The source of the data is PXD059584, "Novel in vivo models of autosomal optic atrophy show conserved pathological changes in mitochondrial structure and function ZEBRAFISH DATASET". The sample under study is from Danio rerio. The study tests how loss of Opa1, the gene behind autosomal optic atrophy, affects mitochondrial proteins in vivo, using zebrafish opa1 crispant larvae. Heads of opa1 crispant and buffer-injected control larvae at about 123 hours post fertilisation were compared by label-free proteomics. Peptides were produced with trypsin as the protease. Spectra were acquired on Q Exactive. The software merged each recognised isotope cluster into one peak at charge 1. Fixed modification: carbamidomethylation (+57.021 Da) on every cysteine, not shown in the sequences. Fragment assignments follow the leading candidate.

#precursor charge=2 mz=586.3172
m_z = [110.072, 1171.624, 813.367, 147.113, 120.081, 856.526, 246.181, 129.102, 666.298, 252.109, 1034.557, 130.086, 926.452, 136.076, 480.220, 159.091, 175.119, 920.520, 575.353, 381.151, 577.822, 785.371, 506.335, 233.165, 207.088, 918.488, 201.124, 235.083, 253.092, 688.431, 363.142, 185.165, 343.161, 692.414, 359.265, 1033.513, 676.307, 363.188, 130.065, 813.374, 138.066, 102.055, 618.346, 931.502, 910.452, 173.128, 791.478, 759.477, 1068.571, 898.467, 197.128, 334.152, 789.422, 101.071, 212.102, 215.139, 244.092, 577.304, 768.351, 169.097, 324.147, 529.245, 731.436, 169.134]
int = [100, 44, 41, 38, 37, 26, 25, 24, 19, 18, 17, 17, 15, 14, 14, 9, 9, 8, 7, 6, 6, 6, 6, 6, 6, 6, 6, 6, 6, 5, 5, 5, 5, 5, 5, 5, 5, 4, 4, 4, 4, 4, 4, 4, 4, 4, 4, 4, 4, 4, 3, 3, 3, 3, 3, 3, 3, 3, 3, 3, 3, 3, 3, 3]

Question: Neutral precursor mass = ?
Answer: 1170.620 Da, calculated as (m/z − 1.00728) × 2.

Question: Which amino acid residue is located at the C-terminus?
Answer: K, that is, lysine.

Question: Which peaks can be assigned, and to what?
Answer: 110.07 (immonium H), 1171.62 (p), 813.37 (b6), 147.11 (y1), 120.08 (immonium F), 246.18 (y2), 129.10 (y1-H2O), 666.30 (b5), 252.11 (b2), 1034.56 (y8), 130.09 (y1-NH3), 926.45 (b7), 480.22 (b4), 159.09 (immonium W), 920.52 (y7), 381.15 (b3), 785.37 (a6), 506.34 (y4), 235.08 (b2-NH3), 363.14 (b3-H2O), 343.16 (int NEV), 692.41 (y5), 359.27 (y3), 102.06 (immonium E), 791.48 (y6), 334.15 (int WF), 244.09 (int NE)

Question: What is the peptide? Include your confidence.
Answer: HNEVWFIVK
How sure: 99%

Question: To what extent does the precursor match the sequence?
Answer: Error +1.1 ppm vs. calculated m/z 586.3166.